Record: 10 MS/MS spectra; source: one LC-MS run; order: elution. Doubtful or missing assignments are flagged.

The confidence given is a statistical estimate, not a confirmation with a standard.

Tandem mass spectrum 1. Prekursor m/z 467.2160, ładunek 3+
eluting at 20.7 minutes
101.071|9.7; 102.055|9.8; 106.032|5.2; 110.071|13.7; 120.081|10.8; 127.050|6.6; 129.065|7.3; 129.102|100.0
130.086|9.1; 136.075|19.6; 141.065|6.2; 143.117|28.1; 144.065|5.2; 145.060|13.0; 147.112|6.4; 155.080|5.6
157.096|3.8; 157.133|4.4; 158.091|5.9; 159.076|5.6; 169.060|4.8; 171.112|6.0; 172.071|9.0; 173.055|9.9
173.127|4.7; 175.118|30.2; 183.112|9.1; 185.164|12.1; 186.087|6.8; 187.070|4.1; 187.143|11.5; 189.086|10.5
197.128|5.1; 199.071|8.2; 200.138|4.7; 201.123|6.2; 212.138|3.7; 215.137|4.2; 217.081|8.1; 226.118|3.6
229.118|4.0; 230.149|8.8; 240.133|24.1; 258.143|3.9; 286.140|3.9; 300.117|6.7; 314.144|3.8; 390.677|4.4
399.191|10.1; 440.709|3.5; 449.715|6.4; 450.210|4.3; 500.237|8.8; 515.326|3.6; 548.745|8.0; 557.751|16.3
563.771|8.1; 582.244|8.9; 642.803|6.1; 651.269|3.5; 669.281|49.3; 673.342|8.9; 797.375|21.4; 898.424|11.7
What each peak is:
- 669.281: y5+
- 175.118: y1+
- 797.375: y6+
- 136.075: Imm-Y
- 557.751: y9++
- 145.060: a2+
- 898.424: y7+
- 399.191: y6++
- 173.055: b2+
- 102.055: Imm-E
- 582.244: y4+
- 500.237: y8++
- 548.745: b10++
- 449.715: y7++
- 642.803: y11++
- 158.091: y1-NH3+
- 390.677: y6-NH3++
- 258.143: a3+
- 286.140: b3+
- 651.269: y5-H2O+
- 440.709: y7-H2O++
Peptide: N[Deamidated]GIDTTKSDYER
Chance of being right: 0.99
Matched intensity: 38%
Backbone bonds with an ion: 10 of 11
Neutral mass: 1398.626 Da

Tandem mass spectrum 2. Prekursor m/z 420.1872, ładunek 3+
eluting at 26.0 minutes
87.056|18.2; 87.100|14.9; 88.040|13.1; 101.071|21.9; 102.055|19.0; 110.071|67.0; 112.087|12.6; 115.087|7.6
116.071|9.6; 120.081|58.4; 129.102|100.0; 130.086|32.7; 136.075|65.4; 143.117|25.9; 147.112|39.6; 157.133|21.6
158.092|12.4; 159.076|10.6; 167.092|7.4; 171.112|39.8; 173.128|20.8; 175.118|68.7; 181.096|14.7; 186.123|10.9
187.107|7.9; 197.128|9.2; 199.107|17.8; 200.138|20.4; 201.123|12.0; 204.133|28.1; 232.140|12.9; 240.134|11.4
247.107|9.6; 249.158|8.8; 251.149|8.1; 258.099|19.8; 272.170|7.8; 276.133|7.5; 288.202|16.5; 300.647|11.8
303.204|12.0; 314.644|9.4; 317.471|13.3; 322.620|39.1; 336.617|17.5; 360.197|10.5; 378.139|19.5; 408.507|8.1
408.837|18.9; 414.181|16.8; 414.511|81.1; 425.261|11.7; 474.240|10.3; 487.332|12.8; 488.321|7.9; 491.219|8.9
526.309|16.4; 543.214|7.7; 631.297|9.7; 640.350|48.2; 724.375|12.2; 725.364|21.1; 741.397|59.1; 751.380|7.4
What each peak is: none made
Peptide: unidentified
Neutral mass: 1257.540 Da

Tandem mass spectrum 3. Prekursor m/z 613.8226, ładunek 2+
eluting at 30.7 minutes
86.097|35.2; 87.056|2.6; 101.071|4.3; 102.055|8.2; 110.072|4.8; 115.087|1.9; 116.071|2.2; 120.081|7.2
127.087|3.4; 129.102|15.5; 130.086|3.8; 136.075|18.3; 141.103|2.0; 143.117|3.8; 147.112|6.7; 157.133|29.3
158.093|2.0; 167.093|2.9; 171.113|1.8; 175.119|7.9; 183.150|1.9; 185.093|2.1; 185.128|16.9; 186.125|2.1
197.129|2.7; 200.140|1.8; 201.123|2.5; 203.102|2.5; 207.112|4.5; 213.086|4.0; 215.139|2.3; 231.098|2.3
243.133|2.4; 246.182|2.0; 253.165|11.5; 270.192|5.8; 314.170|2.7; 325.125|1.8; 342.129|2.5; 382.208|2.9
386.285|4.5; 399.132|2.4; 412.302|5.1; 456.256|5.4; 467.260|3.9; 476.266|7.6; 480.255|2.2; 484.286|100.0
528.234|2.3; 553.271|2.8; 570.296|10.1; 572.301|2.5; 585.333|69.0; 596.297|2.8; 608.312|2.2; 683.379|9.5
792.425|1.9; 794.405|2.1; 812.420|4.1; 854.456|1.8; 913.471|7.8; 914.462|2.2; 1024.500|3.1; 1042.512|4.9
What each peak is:
- 86.097: Imm-L/I
- 157.133: a2+
- 185.128: b2+
- 129.102: y1-H2O+
- 570.296: y5+
- 683.379: y6+
- 102.055: Imm-E
- 913.471: y8+
- 147.112: y1+
- 456.256: y4+
- 1042.512: y9+
- 110.072: Imm-H
- 812.420: y7+
- 130.086: y1-NH3+
- 1024.500: y9-H2O+
- 382.208: y3-NH3+
- 553.271: y5-NH3+
- 314.170: b3+
- 87.056: Imm-N
- 794.405: y7-H2O+
- 246.182: y2+
- 325.125: int. NGH[Oxidation]
Peptide: ALETELNGH[Oxidation]VK
Chance of being right: 0.75
Neutral mass: 1225.631 Da

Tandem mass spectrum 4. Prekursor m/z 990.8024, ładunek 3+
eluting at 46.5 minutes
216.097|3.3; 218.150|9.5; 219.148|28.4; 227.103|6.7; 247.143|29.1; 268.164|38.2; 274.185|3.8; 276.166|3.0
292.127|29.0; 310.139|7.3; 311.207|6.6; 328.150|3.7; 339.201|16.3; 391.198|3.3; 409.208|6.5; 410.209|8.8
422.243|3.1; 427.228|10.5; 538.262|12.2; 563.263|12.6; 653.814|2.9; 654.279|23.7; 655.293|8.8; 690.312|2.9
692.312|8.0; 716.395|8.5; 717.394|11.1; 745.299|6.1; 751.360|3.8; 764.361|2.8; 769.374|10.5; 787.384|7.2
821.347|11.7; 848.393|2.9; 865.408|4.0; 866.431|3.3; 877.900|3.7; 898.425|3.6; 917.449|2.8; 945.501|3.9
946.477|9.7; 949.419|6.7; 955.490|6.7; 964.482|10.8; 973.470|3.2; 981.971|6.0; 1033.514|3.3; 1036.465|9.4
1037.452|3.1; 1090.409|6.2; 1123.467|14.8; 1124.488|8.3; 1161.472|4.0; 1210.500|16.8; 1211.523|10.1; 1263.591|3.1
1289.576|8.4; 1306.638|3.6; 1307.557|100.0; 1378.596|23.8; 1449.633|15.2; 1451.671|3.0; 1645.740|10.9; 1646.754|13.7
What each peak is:
- 1307.557: y12+
- 268.164: int. PVA
- 247.143: b2+
- 292.127: int. YQ
- 219.148: a2+
- 1378.596: y13+
- 654.279: y12++
- 1210.500: y11+
- 339.201: int. PVAA
- 1449.633: y14+
- 1123.467: y10+
- 1646.754: y16+ isotope
- 563.263: y5+
- 538.262: b4+
- 821.347: y7+
- 1645.740: y16+
- 964.482: b8+
- 946.477: b8-H2O+
- 218.150: y2+
- 410.209: b3+
- 692.312: y6+
- 310.139: int. PET-H2O
- 949.419: y8+
- 227.103: int. PE
- 865.408: b7+
- 328.150: int. PET
- 1306.638: b12-H2O+
- 391.198: int. VYQ
- 1033.514: b9-H2O+
- 216.097: int. SQ
- 848.393: b7-NH3+
- 764.361: b6+
Peptide: FVYQPETVSTATPVAAPSSSQEESEEAK as its M+1 isotope
Chance of being right: 0.99
Matched intensity: 73%
Backbone bonds with an ion: 17 of 27
Neutral mass: 2969.385 Da (M+1 peak)

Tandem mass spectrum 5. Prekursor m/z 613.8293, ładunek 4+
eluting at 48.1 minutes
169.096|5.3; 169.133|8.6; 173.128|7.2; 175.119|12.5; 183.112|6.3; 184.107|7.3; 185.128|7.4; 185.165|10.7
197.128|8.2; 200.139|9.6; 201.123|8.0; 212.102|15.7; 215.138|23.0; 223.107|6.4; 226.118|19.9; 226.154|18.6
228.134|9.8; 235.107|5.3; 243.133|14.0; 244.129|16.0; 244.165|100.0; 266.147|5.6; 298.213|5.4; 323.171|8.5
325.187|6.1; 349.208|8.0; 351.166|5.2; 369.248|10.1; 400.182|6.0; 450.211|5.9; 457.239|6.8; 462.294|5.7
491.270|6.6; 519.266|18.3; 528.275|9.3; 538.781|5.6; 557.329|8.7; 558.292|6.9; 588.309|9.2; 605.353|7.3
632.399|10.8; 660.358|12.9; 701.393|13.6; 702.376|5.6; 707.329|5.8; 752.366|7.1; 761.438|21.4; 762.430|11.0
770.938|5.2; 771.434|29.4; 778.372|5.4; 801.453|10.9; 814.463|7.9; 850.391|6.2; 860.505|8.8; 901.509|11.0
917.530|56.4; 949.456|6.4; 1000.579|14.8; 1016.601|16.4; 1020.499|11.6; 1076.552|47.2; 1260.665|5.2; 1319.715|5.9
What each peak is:
- 244.165: y2+
- 215.138: a2+
- 226.154: y2-H2O+
- 519.266: int. PQVH[Carbamidomethyl]
- 243.133: b2+
- 660.358: y11++
- 1020.499: b10+
- 801.453: y7+
- 228.134: int. GVA
- 558.292: b11-H2O++
- 949.456: b9+
- 850.391: b8+
- 325.187: int. PQV
- 1319.715: y11+
Peptide: IESYKDGGVAIPQVH[Carbamidomethyl]PVVFDPK
Chance of being right: 0.35
Neutral mass: 2451.288 Da

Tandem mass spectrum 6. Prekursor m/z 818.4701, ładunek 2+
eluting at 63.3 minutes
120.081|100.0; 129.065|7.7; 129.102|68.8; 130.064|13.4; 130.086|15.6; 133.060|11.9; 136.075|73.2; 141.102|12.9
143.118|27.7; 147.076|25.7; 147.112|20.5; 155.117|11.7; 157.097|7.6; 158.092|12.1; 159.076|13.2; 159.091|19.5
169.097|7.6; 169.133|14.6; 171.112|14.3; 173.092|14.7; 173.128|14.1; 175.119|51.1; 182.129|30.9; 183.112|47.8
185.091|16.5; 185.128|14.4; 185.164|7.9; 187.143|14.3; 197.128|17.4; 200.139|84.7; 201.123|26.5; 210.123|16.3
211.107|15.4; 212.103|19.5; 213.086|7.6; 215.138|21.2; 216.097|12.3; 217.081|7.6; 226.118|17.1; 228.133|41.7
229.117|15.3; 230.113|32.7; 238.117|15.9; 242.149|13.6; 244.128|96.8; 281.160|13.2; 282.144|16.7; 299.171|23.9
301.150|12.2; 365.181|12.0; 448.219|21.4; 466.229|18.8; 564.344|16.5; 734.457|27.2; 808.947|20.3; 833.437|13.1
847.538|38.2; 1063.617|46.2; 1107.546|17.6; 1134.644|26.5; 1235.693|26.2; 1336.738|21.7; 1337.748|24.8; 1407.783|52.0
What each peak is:
- 200.139: a2+
- 136.075: Imm-Y
- 1407.783: y13+
- 175.119: y1+
- 1063.617: y9+
- 228.133: b2+
- 847.538: y7+
- 734.457: y6+
- 1134.644: y10+
- 1235.693: y11+
- 1337.748: y12+ isotope
- 299.171: b3+
- 1336.738: y12+
- 808.947: prec-H2O++
- 282.144: b3-NH3+
- 564.344: y4+
- 210.123: b2-H2O+
- 211.107: b2-NH3+
- 281.160: b3-H2O+
- 158.092: y1-NH3+
Peptide: QVATTATDIGILLYR as its M+1 isotope
Chance of being right: 0.90
Matched intensity: 40%
Backbone bonds with an ion: 9 of 14
Neutral mass: 1634.926 Da (M+1 peak)

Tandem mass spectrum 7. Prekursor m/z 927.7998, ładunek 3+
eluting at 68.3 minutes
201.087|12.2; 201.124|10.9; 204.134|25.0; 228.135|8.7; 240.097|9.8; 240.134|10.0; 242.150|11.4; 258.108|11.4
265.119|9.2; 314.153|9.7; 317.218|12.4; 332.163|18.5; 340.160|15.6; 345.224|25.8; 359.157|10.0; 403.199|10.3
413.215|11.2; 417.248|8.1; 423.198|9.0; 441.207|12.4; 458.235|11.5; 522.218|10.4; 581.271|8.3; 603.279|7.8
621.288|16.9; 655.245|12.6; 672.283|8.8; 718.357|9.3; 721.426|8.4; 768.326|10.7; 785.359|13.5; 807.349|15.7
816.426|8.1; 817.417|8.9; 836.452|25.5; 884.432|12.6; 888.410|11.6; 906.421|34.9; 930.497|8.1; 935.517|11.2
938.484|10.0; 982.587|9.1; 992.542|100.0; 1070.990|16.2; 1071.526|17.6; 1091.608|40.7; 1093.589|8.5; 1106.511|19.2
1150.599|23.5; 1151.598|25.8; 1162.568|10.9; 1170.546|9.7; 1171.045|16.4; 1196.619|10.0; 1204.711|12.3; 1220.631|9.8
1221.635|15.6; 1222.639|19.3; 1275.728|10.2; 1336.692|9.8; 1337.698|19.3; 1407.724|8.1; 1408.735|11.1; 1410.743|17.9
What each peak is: none made
Peptide: unidentified
Neutral mass: 2780.378 Da

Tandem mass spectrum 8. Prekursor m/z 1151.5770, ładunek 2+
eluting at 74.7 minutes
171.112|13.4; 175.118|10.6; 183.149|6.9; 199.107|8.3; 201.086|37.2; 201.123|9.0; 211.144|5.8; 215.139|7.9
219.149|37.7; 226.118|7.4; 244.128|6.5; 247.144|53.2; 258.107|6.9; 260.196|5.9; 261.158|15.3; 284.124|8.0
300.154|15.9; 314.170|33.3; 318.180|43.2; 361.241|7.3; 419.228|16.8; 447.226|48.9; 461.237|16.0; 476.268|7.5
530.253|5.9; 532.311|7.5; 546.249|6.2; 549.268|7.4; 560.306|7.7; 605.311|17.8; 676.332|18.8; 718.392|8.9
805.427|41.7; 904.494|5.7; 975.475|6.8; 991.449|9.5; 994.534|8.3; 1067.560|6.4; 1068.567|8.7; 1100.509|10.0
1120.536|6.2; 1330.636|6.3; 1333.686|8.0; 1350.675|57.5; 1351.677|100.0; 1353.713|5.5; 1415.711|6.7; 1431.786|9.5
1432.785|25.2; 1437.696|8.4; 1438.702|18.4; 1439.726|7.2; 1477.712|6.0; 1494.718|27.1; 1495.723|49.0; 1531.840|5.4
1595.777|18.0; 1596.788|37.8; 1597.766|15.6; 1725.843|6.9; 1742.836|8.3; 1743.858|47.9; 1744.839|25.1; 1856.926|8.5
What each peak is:
- 1350.675: y12+
- 247.144: b2+
- 1495.723: y14+ isotope
- 447.226: b4+
- 318.180: b3+
- 805.427: y7+
- 219.149: a2+
- 314.170: int. AEI
- 1494.718: y14+
- 1595.777: y15+
- 605.311: y5+
- 419.228: a4+
- 461.237: int. AEIF
- 300.154: int. VAE
- 718.392: y6+
- 1437.696: y13+
- 1742.836: y16+
- 284.124: int. PGE
- 560.306: b5+
- 532.311: a5+
- 476.268: y4+
- 361.241: y3+
- 1725.843: y16-NH3+
- 1067.560: y9+
- 546.249: int. PGEYV
- 1477.712: y14-NH3+
- 260.196: y2+
- 904.494: y8+
Peptide: FVAEIFTGSPGEYVSLEDTIK
Chance of being right: 0.99
Matched intensity: 51%
Backbone bonds with an ion: 16 of 20
Neutral mass: 2301.139 Da
Peptide ends: one end was not made by the enzyme

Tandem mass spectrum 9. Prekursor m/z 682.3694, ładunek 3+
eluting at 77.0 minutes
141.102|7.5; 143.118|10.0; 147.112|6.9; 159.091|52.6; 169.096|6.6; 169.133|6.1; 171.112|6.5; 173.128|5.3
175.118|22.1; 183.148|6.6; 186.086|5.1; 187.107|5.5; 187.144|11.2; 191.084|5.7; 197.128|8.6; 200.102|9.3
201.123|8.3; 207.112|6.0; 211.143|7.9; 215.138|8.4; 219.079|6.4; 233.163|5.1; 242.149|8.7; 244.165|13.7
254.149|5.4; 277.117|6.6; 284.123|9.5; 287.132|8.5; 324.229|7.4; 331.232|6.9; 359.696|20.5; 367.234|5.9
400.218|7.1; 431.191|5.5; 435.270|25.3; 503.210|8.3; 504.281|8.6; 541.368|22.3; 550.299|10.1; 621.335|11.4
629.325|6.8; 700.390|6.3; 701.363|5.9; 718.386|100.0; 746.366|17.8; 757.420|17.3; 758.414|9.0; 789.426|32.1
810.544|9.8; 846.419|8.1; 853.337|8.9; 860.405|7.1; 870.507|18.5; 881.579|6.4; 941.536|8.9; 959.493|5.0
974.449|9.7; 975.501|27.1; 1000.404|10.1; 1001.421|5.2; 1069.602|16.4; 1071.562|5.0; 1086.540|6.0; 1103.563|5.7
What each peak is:
- 718.386: y6+
- 159.091: Imm-W
- 789.426: y7+
- 975.501: y8+
- 435.270: y3+
- 175.118: y1+
- 359.696: y6++
- 870.507: b8+
- 757.420: b7+
- 1069.602: b10+
- 621.335: y5+
- 550.299: y4+
- 143.118: int. GL-CO
- 284.123: int. PAD
- 200.102: int. AQ
- 941.536: b9+
- 242.149: int. GLA
- 504.281: b4+
- 197.128: int. PV
- 141.102: int. AP-CO
- 169.096: int. AP
- 171.112: int. GL
- 169.133: int. PV-CO
- 1086.540: y9-NH3+
- 701.363: y6-NH3+
- 367.234: int. PVGL
- 1103.563: y9+
- 431.191: int. PADF
- 254.149: int. PVG
Peptide: KIFDPVGLAQWAPADFLR as its M+1 isotope
Chance of being right: 0.90
Matched intensity: 63%
Backbone bonds with an ion: 11 of 17
Neutral mass: 2044.086 Da (M+1 peak)

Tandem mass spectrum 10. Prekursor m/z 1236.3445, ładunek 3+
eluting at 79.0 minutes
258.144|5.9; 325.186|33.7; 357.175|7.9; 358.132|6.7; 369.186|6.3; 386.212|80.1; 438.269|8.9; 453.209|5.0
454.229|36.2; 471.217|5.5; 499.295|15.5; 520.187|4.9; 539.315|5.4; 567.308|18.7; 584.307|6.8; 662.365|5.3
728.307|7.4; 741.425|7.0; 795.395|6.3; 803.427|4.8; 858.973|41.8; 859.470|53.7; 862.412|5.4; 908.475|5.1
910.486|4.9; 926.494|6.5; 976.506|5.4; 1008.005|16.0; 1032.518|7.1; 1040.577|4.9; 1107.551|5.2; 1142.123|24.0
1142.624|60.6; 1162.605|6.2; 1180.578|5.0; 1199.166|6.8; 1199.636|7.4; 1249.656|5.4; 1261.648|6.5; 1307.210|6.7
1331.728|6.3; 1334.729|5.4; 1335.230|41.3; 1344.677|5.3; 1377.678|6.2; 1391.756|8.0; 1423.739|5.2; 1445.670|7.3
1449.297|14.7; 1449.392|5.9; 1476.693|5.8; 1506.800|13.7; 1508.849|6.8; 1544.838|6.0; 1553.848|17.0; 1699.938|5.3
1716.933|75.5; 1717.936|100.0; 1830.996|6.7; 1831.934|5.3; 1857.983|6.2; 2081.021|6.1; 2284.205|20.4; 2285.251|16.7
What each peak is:
- 1717.936: y15+ isotope
- 386.212: y3+
- 1716.933: y15+
- 1142.624: y20++ isotope
- 859.470: y15++ isotope
- 858.973: y15++
- 454.229: int. PLNE
- 325.186: int. PLN
- 1142.123: y20++
- 499.295: y4+
- 1506.800: y13+
- 438.269: int. PLNI
- 357.175: int. LNE
- 741.425: y6+
- 584.307: b7-H2O+
- 926.494: b10+
- 369.186: y3-NH3+
- 1544.838: y28-NH3++
- 258.144: int. LSG
- 1334.729: y24++
- 908.475: b10-H2O+
Peptide: ILSGSGSPLNIGNTLPLNEIPLGSSIH[Carbamidomethyl]NIELIPNR
Chance of being right: 0.35
Neutral mass: 3706.012 Da

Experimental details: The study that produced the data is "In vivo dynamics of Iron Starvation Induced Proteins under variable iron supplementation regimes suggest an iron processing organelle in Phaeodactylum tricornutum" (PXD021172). Derived from Phaeodactylum tricornutum. Protease used: trypsin. Run on Q Exactive Plus.